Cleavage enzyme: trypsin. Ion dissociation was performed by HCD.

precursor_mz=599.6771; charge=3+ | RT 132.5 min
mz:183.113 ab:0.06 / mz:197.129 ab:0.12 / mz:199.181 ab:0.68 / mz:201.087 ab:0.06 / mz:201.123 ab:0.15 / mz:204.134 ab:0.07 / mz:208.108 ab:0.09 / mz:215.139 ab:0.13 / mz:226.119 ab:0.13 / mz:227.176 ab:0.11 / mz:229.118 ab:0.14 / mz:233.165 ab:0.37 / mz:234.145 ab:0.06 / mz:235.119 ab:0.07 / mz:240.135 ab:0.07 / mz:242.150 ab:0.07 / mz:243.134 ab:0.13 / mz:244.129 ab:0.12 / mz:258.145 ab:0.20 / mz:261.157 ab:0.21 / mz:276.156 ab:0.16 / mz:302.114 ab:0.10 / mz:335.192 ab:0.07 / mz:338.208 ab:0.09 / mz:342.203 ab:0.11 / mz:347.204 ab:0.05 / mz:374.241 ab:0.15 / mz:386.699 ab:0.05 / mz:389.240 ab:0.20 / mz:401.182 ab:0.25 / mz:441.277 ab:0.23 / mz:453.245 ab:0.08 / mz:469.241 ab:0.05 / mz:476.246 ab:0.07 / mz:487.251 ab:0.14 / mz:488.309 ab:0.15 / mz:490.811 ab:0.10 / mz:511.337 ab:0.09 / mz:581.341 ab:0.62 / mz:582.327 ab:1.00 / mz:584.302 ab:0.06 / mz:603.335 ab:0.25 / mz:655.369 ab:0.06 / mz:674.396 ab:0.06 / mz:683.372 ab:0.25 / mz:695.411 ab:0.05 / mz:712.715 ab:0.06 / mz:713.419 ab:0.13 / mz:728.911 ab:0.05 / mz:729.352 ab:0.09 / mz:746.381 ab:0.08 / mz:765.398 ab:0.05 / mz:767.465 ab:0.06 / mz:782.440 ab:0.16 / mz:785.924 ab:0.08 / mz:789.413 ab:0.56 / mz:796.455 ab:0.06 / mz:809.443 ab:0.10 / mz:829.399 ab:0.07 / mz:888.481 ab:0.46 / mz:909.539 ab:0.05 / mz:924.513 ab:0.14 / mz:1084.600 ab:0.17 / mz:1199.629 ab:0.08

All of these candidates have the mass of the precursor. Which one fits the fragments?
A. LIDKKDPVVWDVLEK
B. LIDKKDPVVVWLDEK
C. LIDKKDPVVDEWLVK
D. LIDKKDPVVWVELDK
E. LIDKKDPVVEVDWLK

A (LIDKKDPVVWDVLEK). b and y ions matched: 14 for A, 10 for B, 10 for C, 10 for D and 9 for E.

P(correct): 0.99
Peak identities: y2 (276.156), y3 (389.240), y4 (488.309), y5 (603.335), y6 (789.413), y7 (888.481), y9 (1084.600), y10 (1199.629), y13^2 (785.924), b2 (227.176), b3 (342.203), b6 (713.419), b8 (909.539), b11^2 (655.369), y2-H2O (258.145), y6-NH3^2 (386.699), b6-H2O (695.411), a2 (199.181), VWD internal (401.182), DKKD internal (487.251)